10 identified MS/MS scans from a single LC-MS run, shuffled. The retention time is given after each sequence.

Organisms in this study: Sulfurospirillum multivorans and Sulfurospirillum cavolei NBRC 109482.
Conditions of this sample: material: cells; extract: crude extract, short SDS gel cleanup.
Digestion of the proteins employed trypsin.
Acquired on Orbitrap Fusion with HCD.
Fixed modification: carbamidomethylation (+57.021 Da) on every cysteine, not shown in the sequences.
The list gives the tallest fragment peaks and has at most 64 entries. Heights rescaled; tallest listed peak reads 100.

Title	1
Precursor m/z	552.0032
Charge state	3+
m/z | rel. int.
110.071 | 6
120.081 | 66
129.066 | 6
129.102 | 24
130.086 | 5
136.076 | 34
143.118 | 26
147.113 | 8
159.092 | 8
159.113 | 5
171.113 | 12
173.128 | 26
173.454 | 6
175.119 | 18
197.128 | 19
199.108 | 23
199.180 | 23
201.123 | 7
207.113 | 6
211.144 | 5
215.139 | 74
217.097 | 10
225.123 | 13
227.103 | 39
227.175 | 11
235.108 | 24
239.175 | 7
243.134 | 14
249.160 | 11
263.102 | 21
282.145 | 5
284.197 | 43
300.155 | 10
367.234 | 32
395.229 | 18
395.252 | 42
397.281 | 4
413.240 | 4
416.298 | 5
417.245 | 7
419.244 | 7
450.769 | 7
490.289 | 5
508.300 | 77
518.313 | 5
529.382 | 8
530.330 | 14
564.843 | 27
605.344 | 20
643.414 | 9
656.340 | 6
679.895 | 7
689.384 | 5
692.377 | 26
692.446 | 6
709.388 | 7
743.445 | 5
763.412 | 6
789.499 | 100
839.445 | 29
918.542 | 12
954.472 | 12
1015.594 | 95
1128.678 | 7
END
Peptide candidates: {"EIGILLPEPYLLKR": "99%"}
Peak annotations: imm. Y = 136.076, int(IG-CO) = 143.118, int(IG) = 171.113, y1+ = 175.119, int(PE-CO) = 199.108, int(IL-CO) = 199.180, int(LP) = 211.144, a2+ = 215.139, b2-H2O+ = 225.123, int(PE) = 227.103, int(IL) = 227.175, b2+ = 243.134, b3-H2O+ = 282.145, int(IGI) = 284.197, b3+ = 300.155, b4-H2O+ = 395.229, y6++ = 395.252, int(IGIL) = 397.281, b4+ = 413.240, y3+ = 416.298, y7-H2O++ = 450.769, y8++ = 508.300, y4+ = 529.382, y9++ = 564.843, y5+ = 692.446, y6+ = 789.499, y7+ = 918.542, y8+ = 1015.594, y9+ = 1128.678
RT: 69.5 min

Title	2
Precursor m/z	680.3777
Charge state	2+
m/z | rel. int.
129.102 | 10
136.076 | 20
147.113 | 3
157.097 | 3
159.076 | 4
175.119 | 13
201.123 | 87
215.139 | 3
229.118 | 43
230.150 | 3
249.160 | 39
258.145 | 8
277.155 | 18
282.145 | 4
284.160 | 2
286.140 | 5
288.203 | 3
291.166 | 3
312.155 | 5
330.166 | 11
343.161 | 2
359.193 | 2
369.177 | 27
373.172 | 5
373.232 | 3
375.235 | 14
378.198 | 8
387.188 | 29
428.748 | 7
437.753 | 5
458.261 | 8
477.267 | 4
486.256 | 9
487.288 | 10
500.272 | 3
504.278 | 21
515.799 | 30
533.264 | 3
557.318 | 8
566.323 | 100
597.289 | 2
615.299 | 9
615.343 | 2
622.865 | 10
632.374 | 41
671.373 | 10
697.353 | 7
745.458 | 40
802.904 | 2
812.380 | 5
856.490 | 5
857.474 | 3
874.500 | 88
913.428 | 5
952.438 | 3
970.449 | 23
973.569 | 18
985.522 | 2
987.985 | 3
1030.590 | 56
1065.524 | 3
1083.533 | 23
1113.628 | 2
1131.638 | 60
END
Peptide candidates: {"DITGVEIKESLR": "99%"}
Peak annotations: int(GV-CO) = 129.102, int(GV) = 157.097, int(TG) = 159.076, y1+ = 175.119, a2+ = 201.123, int(IT) = 215.139, b2+ = 229.118, int(KE-CO) = 230.150, int(KE) = 258.145, int(GVE) = 286.140, y2+ = 288.203, b3-H2O+ = 312.155, b3+ = 330.166, a4+ = 359.193, b4-H2O+ = 369.177, y6++ = 373.232, y3+ = 375.235, b4+ = 387.188, y7++ = 437.753, a5+ = 458.261, b5+ = 486.256, y8++ = 487.288, int(EIKE) = 500.272, y4+ = 504.278, y9++ = 515.799, y10-H2O++ = 557.318, y10++ = 566.323, b6-H2O+ = 597.289, b6+ = 615.299, y5-NH3+ = 615.343, y11++ = 622.865, y5+ = 632.374, parent-H2O++ = 671.373, y6+ = 745.458, y7-NH3+ = 857.474, y7+ = 874.500, y8+ = 973.569, b9+ = 985.522, y9+ = 1030.590, y10-H2O+ = 1113.628, y10+ = 1131.638
Probably mixed in: YIIGTDGYVSSGK (2+, m/z 680.34): y1+ = 147.113, b2+ = 277.155, y3+ = 291.166, y4+ = 378.198, y5+ = 477.267, y7+ = 697.353, y8+ = 812.380, y9+ = 913.428, y10+ = 970.449, y11+ = 1083.533
RT: 43.4 min

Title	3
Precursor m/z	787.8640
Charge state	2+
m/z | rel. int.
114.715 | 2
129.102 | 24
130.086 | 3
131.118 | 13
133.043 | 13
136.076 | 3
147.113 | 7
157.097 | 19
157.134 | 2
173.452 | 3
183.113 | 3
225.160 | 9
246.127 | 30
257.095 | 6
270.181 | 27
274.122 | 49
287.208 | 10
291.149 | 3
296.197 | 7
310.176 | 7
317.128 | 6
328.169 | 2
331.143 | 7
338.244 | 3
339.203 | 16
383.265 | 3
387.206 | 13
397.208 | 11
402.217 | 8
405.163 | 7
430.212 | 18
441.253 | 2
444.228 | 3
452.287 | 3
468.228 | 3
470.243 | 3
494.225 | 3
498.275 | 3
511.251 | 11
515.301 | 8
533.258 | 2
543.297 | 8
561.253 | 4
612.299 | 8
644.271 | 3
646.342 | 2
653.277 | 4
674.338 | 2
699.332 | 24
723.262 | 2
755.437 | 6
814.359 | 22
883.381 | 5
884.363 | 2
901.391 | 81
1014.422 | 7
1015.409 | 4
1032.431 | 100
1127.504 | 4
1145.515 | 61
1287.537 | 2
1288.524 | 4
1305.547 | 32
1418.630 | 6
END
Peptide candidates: {"GVLCLMSDSTNSYK": "99%"}
Peak annotations: a2+ = 129.102, y1-NH3+ = 130.086, imm. C(cam) = 133.043, imm. Y = 136.076, y1+ = 147.113, b2+ = 157.097, int(LC-CO) = 246.127, b3+ = 270.181, int(LC) = 274.122, y2+ = 310.176, int(LCL) = 387.206, y3+ = 397.208, a4+ = 402.217, int(CLM) = 405.163, b4+ = 430.212, y4-NH3+ = 494.225, y4+ = 511.251, a5+ = 515.301, b5+ = 543.297, y5+ = 612.299, y11-H2O++ = 644.271, a6+ = 646.342, y11++ = 653.277, b6+ = 674.338, y6+ = 699.332, y7+ = 814.359, y8-H2O+ = 883.381, y8-NH3+ = 884.363, y8+ = 901.391, y9-H2O+ = 1014.422, y9-NH3+ = 1015.409, y9+ = 1032.431, y10-H2O+ = 1127.504, y10+ = 1145.515, y11-H2O+ = 1287.537, y11-NH3+ = 1288.524, y11+ = 1305.547, y12+ = 1418.630
RT: 52.7 min

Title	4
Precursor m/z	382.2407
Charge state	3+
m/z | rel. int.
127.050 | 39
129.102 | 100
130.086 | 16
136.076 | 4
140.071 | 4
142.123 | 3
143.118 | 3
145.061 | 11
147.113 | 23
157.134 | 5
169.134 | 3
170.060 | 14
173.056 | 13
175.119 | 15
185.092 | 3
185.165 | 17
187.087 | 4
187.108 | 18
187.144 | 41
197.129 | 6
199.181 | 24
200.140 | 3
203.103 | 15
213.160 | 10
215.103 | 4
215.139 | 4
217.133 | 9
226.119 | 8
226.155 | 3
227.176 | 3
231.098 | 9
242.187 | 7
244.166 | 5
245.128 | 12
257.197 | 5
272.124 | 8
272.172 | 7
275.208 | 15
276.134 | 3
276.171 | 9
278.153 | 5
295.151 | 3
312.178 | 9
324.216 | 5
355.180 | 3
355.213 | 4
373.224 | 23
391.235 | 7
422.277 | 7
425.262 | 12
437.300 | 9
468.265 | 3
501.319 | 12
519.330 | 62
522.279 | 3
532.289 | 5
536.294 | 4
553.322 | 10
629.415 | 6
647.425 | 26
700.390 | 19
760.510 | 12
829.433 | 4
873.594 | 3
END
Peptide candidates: {"GDVLIKPFKK": "99%"}
Peak annotations: y1-H2O+ = 129.102, y1-NH3+ = 130.086, a2+ = 145.061, y1+ = 147.113, b2+ = 173.056, y2-H2O+ = 257.197, b3+ = 272.124, y2+ = 275.208, y5++ = 324.216, int(KPF) = 373.224, y3+ = 422.277, y7++ = 437.300, y4-H2O+ = 501.319, y4+ = 519.330, y5+ = 647.425, y6+ = 760.510, y7+ = 873.594
RT: 35.4 min

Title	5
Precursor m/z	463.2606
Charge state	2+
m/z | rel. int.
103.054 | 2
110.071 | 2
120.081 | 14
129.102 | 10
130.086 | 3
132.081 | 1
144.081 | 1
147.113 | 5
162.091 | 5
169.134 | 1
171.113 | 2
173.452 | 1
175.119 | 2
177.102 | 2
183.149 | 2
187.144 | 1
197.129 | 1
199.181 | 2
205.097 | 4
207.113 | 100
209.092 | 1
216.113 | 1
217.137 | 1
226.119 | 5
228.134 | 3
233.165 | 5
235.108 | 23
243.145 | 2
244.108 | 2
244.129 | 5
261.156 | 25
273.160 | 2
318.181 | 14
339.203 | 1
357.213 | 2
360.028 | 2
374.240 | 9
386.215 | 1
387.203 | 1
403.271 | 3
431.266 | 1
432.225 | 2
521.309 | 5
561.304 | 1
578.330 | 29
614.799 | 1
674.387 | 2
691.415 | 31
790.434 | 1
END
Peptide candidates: {"SFLGFINK": "99%"}
Peak annotations: imm. F = 120.081, y1-H2O+ = 129.102, y1-NH3+ = 130.086, y1+ = 147.113, int(LG) = 171.113, int(GF-CO) = 177.102, int(GF) = 205.097, a2+ = 207.113, int(IN) = 228.134, b2+ = 235.108, y2-H2O+ = 243.145, y2-NH3+ = 244.129, y2+ = 261.156, int(FLG) = 318.181, y3-NH3+ = 357.213, y3+ = 374.240, b4-H2O+ = 387.203, int(LGFI) = 431.266, int(GFIN) = 432.225, y4+ = 521.309, y5-NH3+ = 561.304, y5+ = 578.330, y6-NH3+ = 674.387, y6+ = 691.415
RT: 57.1 min

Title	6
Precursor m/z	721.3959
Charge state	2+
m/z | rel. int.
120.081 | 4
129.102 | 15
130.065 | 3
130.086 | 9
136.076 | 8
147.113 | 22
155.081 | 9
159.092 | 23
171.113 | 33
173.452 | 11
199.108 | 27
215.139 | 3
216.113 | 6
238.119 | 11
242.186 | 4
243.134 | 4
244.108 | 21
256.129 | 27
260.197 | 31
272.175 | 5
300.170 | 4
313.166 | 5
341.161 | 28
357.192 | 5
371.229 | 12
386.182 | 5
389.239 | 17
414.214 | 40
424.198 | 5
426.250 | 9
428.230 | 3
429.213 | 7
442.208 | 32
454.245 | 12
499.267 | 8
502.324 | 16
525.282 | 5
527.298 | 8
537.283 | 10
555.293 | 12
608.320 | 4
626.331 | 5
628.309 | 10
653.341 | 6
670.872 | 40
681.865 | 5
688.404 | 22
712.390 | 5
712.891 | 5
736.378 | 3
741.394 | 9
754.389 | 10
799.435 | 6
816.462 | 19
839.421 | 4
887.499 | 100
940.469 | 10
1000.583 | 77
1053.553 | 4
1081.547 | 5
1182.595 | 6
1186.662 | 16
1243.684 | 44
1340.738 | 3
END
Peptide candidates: {"TPGWIAQWLELK": "99%"}
Peak annotations: y1-H2O+ = 129.102, y1-NH3+ = 130.086, y1+ = 147.113, int(PG) = 155.081, imm. W = 159.092, a2+ = 171.113, b2+ = 199.108, int(LE-CO) = 215.139, int(GW-CO) = 216.113, b3-H2O+ = 238.119, y2-H2O+ = 242.186, int(LE) = 243.134, int(GW) = 244.108, b3+ = 256.129, y2+ = 260.197, int(WI-CO) = 272.175, int(WI) = 300.170, int(PGW) = 341.161, int(GWI) = 357.192, y3-H2O+ = 371.229, int(AQW) = 386.182, y3+ = 389.239, a4+ = 414.214, b4-H2O+ = 424.198, int(QWL) = 428.230, int(WLE) = 429.213, b4+ = 442.208, int(PGWI) = 454.245, int(WIAQ) = 499.267, y4+ = 502.324, int(PGWIA) = 525.282, a5+ = 527.298, b5-H2O+ = 537.283, b5+ = 555.293, b6-H2O+ = 608.320, b6+ = 626.331, int(PGWIAQ) = 653.341, y11++ = 670.872, y5+ = 688.404, parent-H2O++ = 712.390, parent-H2O++ iso1 = 712.891, b7-H2O+ = 736.378, b7+ = 754.389, y6-NH3+ = 799.435, y6+ = 816.462, y7+ = 887.499, b8+ = 940.469, y8+ = 1000.583, b9+ = 1053.553, b10+ = 1182.595, y9+ = 1186.662, y10+ = 1243.684, y11+ = 1340.738
RT: 87.6 min

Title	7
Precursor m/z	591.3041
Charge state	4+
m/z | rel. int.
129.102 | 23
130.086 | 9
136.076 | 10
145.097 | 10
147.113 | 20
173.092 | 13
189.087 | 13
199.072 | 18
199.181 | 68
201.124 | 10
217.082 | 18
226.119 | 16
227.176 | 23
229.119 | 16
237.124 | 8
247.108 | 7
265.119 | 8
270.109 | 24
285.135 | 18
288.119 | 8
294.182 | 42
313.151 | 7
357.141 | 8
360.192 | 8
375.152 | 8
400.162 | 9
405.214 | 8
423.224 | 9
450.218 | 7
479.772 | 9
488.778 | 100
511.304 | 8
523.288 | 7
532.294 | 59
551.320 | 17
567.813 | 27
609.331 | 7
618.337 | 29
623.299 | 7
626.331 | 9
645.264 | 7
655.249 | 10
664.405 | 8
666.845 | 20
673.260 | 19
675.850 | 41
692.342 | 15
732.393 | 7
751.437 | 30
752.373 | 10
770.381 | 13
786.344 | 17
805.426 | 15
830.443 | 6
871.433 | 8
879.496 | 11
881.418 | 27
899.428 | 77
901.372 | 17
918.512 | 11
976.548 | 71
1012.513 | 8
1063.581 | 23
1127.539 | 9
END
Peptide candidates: {"IIFHDGSELDTASPQSIKEFK": "99%"}
Peak annotations: y1-H2O+ = 129.102, y1-NH3+ = 130.086, int(TA-CO) = 145.097, y1+ = 147.113, int(TA) = 173.092, int(SE-CO) = 189.087, int(SE-H2O) = 199.072, a2+ = 199.181, int(SI) = 201.124, int(SE) = 217.082, int(PQ) = 226.119, b2+ = 227.176, int(LD) = 229.119, int(DTA-H2O) = 270.109, int(FH) = 285.135, int(DTA) = 288.119, y2+ = 294.182, int(SPQ) = 313.151, int(DTAS) = 375.152, int(FHD) = 400.162, y3-H2O+ = 405.214, y3+ = 423.224, b8++ = 450.218, y8-H2O++ = 479.772, y8++ = 488.778, b4+ = 511.304, y9-H2O++ = 523.288, y9++ = 532.294, y4+ = 551.320, y10++ = 567.813, y11-H2O++ = 609.331, y11++ = 618.337, b5+ = 626.331, y5+ = 664.405, y12-H2O++ = 666.845, y12++ = 675.850, y13++ = 732.393, y6+ = 751.437, b7-H2O+ = 752.373, b7+ = 770.381, a8+ = 871.433, y7+ = 879.496, b8-H2O+ = 881.418, b8+ = 899.428, y8+ = 976.548, b9+ = 1012.513, y9+ = 1063.581, b10+ = 1127.539
RT: 50.8 min

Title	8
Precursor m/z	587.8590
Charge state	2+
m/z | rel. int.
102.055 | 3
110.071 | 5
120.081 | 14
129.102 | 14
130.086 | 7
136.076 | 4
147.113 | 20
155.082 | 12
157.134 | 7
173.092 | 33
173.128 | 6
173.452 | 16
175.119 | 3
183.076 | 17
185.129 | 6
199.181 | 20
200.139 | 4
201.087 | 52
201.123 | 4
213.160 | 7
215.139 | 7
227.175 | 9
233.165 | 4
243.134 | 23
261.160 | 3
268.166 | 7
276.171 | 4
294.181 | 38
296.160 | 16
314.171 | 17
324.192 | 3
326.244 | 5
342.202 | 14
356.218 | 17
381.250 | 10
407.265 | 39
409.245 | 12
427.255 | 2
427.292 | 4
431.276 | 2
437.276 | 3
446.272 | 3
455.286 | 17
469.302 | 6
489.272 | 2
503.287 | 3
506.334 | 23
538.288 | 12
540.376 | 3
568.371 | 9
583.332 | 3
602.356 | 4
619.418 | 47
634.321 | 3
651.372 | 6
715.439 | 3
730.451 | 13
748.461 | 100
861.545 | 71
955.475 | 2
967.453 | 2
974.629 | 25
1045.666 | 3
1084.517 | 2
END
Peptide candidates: {"EALLELVLFK": "99%"}
Peak annotations: a1+ = 102.055, imm. F = 120.081, y1-H2O+ = 129.102, y1-NH3+ = 130.086, y1+ = 147.113, int(AL-CO) = 157.134, a2+ = 173.092, b2-H2O+ = 183.076, int(AL) = 185.129, int(LL-CO) = 199.181, b2+ = 201.087, int(LV) = 213.160, int(LE-CO) = 215.139, int(LL) = 227.175, int(LF-CO) = 233.165, int(LE) = 243.134, int(LF) = 261.160, y2-H2O+ = 276.171, y2+ = 294.181, b3-H2O+ = 296.160, b3+ = 314.171, int(ELV-H2O) = 324.192, int(LVL) = 326.244, int(ELV) = 342.202, int(LLE) = 356.218, y3+ = 407.265, b4-H2O+ = 409.245, b4+ = 427.255, y7++ = 431.276, int(LELV) = 455.286, int(LLEL) = 469.302, y4+ = 506.334, b5-H2O+ = 538.288, y5+ = 619.418, b6-H2O+ = 651.372, y6-H2O+ = 730.451, y6+ = 748.461, y7+ = 861.545, y8+ = 974.629, y9+ = 1045.666
RT: 83.4 min

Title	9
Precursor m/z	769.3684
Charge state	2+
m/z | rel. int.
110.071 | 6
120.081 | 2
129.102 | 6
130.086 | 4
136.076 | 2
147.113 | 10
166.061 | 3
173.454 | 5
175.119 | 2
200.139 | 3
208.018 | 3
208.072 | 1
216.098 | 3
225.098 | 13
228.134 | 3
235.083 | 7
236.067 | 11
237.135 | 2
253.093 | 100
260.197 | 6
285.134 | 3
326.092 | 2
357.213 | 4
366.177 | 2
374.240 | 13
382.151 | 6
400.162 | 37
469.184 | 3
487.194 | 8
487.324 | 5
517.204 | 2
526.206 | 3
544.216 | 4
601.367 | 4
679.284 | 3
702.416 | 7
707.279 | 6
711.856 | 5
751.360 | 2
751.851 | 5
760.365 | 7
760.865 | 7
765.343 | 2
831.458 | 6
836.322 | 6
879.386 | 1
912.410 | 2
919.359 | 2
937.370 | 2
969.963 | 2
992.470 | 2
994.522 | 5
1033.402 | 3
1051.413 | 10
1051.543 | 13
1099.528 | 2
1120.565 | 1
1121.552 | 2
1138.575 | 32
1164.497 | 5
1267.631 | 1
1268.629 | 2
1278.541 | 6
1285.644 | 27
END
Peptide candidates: {"DHFSGYETNINIK": "99%"}
Peak annotations: imm. H = 110.071, imm. F = 120.081, y1-H2O+ = 129.102, y1-NH3+ = 130.086, imm. Y = 136.076, y1+ = 147.113, int(NI-CO) = 200.139, int(TN) = 216.098, a2+ = 225.098, int(NI) = 228.134, b2-H2O+ = 235.083, b2+ = 253.093, y2+ = 260.197, int(HF) = 285.134, y3-NH3+ = 357.213, y3+ = 374.240, b3-H2O+ = 382.151, b3+ = 400.162, b8++ = 469.184, b4+ = 487.194, y4+ = 487.324, b9-H2O++ = 517.204, b9++ = 526.206, b5+ = 544.216, y5+ = 601.367, a6+ = 679.284, y6+ = 702.416, b6+ = 707.279, y12++ = 711.856, parent-H2O++ = 760.365, parent-H2O++ iso1 = 760.865, y7+ = 831.458, b7+ = 836.322, b8-H2O+ = 919.359, b8+ = 937.370, y8+ = 994.522, b9-H2O+ = 1033.402, b9+ = 1051.413, y9+ = 1051.543, y10-H2O+ = 1120.565, y10-NH3+ = 1121.552, y10+ = 1138.575, b10+ = 1164.497, y11-H2O+ = 1267.631, y11-NH3+ = 1268.629, b11+ = 1278.541, y11+ = 1285.644
RT: 41.4 min

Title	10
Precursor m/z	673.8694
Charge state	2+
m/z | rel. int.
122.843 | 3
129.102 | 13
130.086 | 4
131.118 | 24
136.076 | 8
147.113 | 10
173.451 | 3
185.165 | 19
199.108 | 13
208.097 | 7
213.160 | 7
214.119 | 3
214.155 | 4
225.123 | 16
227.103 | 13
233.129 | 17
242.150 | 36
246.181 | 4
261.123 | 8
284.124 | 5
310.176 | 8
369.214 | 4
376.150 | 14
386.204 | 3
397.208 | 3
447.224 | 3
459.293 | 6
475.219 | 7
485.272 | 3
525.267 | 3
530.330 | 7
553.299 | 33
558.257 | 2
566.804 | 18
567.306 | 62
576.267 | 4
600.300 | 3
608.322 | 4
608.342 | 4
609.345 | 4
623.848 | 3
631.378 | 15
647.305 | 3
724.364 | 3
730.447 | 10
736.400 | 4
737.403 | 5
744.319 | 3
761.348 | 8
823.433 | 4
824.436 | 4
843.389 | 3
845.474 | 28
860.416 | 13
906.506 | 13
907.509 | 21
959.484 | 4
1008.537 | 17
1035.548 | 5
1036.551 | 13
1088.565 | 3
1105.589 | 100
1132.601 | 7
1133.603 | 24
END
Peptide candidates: {"IQPYDVTANVVK": "99%"}
Peak annotations: y1-H2O+ = 129.102, y1-NH3+ = 130.086, imm. Y = 136.076, y1+ = 147.113, int(NV) = 214.119, a2+ = 214.155, b2-NH3+ = 225.123, int(PY-CO) = 233.129, b2+ = 242.150, y2+ = 246.181, int(PY) = 261.123, int(PYD) = 376.150, int(VTAN) = 386.204, y4+ = 459.293, int(PYDV) = 475.219, y5+ = 530.330, y10++ = 553.299, int(PYDVT) = 576.267, y11-H2O++ = 608.322, y6+ = 631.378, int(PYDVTA) = 647.305, y7+ = 730.447, y8+ = 845.474, y9+ = 1008.537, y10-NH3+ = 1088.565, y10+ = 1105.589
Probably mixed in: VLPEGLQAQVYK (2+, m/z 672.88): b2+ = 213.160, y2+ = 310.176, y5+ = 608.342, y6+ = 736.400, y8+ = 906.506, y9+ = 1035.548, y10+ = 1132.601
RT: 46.2 min